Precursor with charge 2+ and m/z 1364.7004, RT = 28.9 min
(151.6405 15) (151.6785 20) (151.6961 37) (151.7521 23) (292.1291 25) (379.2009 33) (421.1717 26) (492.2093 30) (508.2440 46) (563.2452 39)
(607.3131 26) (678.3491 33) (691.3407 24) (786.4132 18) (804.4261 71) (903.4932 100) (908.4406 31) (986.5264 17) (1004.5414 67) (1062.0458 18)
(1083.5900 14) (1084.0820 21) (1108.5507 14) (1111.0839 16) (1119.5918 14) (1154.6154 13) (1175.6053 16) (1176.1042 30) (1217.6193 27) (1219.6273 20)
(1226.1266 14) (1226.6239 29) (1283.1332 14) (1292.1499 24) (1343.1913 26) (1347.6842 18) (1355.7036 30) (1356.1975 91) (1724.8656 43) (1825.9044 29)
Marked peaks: 292.1291 = b2; 379.2009 = y3; 421.1717 = b3; 492.2093 = b4; 508.2440 = y4; 563.2452 = b5; 607.3131 = y5; 678.3491 = y6; 691.3407 = b6; 786.4132 = b7-18; 804.4261 = b7; 903.4932 = b8; 908.4406 = y8; 986.5264 = b9-18; 1004.5414 = b9; 1108.5507 = y10; 1111.0839 = b20(2+); 1154.6154 = y21(2+); 1175.6053 = b21(2+); 1176.1042 = b21(2+)+i; 1217.6193 = b22-17(2+); 1226.1266 = b22(2+); 1226.6239 = b22(2+)+i; 1283.1332 = b23-17(2+); 1355.7036 = parent-18(2+); 1356.1975 = parent-18(2+)+i; 1724.8656 = y15; 1825.9044 = y16
Candidate: YQEAAKLVTPNKNYSITEAVETMK (prob. 99%)
Elemental formula: C120H194N30O40S
Calculated monoisotopic mass: 2727.3789 Da
Share of listed intensity explained: 79%
Precursor neutral mass: 2727.386 Da
Residues whose order the peaks leave open: Y1-Q2, P10-Y14, S15-I16, T17-E18, M23-K24

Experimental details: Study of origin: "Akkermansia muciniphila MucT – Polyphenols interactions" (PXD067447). Sample: Akkermansia muciniphila ATCC BAA-835. Sample details: strain: MucT (ATCC BAA-835); material: cells; medium: basal medium; treatment: vehicle control; time: 21 h. Digestion was done with trypsin. Tandem mass spectra were obtained on Orbitrap Exploris 480 by means of HCD fragmentation.